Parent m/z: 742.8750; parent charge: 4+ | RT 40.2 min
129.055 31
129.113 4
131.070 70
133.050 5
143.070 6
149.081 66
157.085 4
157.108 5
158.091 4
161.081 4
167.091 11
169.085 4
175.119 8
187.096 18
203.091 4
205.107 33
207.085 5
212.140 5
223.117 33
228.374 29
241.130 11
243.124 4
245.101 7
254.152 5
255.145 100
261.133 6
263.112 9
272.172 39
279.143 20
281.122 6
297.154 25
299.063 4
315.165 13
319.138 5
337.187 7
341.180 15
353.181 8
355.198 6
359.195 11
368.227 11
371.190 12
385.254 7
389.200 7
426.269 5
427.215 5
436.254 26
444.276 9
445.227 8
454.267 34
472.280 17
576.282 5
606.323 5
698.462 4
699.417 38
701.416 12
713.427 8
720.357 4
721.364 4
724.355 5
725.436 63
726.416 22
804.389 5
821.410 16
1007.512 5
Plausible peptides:
  LSADKLSSNHYKYPASAQSVTNTSSVGR (60%)
Ions assigned:
* 129.11 = Imm-R
* 157.11 = y1-H2O
* 158.09 = y1-NH3
* 175.12 = y1
* 254.15 = b3-H2O
* 606.32 = y6
* 720.36 = y7
* 804.39 = y8-NH3
* 821.41 = y8
* 1007.51 = y10

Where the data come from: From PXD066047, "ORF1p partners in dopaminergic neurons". Organisms in this study: Homo sapiens and Mus musculus. Sample conditions: material: differentiated dopaminergic neurons. Proteins were proteolysed with trypsin. Instrument used: Orbitrap Exploris 480. Fragmentation used: HCD.